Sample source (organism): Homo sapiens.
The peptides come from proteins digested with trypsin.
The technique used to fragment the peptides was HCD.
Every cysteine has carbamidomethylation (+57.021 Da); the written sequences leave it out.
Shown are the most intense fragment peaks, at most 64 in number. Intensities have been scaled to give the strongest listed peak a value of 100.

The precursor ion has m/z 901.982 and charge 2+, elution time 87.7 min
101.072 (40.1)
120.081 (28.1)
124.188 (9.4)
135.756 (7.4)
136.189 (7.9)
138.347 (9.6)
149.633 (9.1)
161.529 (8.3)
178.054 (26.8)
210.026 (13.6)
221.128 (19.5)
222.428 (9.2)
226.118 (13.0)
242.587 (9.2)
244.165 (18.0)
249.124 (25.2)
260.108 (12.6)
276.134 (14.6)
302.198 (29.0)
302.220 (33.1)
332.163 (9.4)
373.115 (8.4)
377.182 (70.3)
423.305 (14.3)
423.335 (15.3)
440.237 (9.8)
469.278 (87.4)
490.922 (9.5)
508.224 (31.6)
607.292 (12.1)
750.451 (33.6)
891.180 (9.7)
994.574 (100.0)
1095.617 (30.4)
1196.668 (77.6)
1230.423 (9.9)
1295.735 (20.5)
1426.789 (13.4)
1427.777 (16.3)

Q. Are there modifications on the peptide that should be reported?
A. No, there is none to report.

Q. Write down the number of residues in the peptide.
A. The peptide is 16 residues long.

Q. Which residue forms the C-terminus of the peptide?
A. Lysine, i.e. K.

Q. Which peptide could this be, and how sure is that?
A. TFQMVTTPFPALPQPK
Confidence: very strong

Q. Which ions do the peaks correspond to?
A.
mz,ion
994.57,y9+
469.28,y4+
1196.67,y11+
377.18,b3+
101.07,immonium Q
750.45,y7+
508.22,b4+
1095.62,y10+
120.08,immonium F
249.12,b2+
1295.74,y12+
221.13,a2+
244.17,y2+
276.13,internal FQ
1426.79,y13+
226.12,internal PQ
260.11,internal QM
607.29,b5+
332.16,internal MVT

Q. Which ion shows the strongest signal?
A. The signal at m/z 994.574 corresponds to y9+, namely the last 9 residues (PFPALPQPK), charge 1+.

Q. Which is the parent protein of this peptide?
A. BRD4-interacting chromatin-remodeling complex-associated protein (BICRA, Q9NZM4), residues 942 to 957.